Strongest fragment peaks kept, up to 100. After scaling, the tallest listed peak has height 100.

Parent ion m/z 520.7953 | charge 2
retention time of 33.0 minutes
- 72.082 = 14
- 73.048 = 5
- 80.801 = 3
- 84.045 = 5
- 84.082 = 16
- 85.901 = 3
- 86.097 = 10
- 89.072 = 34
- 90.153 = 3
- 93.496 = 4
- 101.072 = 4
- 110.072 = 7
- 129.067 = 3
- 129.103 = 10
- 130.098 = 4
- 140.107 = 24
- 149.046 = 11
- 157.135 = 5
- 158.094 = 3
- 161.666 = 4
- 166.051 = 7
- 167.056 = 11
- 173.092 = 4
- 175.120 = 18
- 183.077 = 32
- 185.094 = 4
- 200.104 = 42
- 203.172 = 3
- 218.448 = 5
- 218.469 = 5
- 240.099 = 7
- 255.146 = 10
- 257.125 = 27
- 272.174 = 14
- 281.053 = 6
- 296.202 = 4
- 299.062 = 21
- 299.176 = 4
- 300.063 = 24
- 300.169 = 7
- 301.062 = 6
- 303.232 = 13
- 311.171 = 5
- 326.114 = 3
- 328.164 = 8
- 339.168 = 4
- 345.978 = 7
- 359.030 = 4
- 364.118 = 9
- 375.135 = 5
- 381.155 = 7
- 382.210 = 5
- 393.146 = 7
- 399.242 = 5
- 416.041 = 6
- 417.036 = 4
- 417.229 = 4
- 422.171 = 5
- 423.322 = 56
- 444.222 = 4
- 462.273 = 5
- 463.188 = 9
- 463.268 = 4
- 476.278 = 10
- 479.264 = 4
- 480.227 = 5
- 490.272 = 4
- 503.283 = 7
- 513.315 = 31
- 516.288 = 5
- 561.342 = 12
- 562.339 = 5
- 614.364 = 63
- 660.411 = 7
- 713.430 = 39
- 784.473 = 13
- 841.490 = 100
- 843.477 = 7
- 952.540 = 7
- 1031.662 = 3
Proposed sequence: AQGAVTGK[+56.0262]PR
Posterior probability: 90%
Mods: propionylation on K8 | Formula: C44H77N15O14 | Backbone bonds with an ion: 7 of 9 | Source protein: DNA repair protein XRCC1 (XRCC1, P18887) | Protein positions: 291-300 | Organism: Homo sapiens | Residues the ladder does not order: A1-Q2, G7-K8
Annotation: 72.082 [immonium V] | 84.045 [immonium Q-NH3] | 101.072 [immonium Q] | 129.067 [int GA] | 158.094 [y1-NH3] | 175.120 [y1] | 183.077 [b2-NH3] | 200.104 [b2] | 240.099 [b3-NH3] | 255.146 [y2-NH3] | 257.125 [b3] | 272.174 [y2] | 299.176 [y5-NH3^2] | 300.169 [a4] | 328.164 [b4] | 476.278 [y9-H2O^2] | 513.315 [y4] | 614.364 [y5] | 713.430 [y6] | 784.473 [y7] | 841.490 [y8]

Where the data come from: Species: Homo sapiens. Digestion protease: trypsin. MS2 spectra: HCD, acquired on Q Exactive HF.